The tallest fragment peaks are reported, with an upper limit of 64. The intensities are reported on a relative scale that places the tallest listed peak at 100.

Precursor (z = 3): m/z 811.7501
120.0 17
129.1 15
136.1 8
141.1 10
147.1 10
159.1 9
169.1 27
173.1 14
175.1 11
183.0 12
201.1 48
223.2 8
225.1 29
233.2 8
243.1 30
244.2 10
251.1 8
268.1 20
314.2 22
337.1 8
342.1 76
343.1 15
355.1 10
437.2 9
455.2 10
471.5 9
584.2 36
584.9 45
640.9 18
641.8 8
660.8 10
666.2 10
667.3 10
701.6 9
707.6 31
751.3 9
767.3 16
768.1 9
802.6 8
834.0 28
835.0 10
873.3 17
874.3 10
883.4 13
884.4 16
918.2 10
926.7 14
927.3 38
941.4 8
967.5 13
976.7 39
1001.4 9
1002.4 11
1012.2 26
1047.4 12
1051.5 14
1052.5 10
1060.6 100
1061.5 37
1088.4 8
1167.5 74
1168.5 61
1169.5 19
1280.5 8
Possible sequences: {"EAIPAVSVFQGHTETVTSSVFAR": "99%"}
PTMs: none | Chemical formula: C108H169N29O35 | Calculated monoisotopic mass: 2432.2336 Da | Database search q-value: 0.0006 | Protein match: WD repeat-containing protein 37 (Wdr37, Q9VE73) | Protein positions: 351-373 | Organism: Drosophila melanogaster
Fragment annotation:
- 120.0: immonium F
- 173.1: a(2)
- 175.1: y(1)
- 183.0: b(2)-H2O
- 201.1: b(2)
- 314.2: b(3)
- 666.2: y(6)
- 707.6: y(20)³⁺
- 767.3: y(7) or b(8)
- 834.0: y(15)²⁺ or b(16)²⁺
- 883.4: y(16)²⁺
- 884.4: b(17)²⁺
- 927.3: y(17)²⁺
- 967.5: y(9)
- 976.7: y(18)²⁺
- 1012.2: y(19)²⁺ or b(20)-H2O²⁺
- 1060.6: y(20)²⁺

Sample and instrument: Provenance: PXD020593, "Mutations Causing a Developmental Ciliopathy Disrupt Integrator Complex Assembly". The study covers Drosophila melanogaster and Homo sapiens. Recorded for this sample: strain: S2. Peptides were produced with trypsin as the protease. The instrument used was Orbitrap Fusion. Low-resolution MS/MS; allow 0.5 m/z on fragment masses.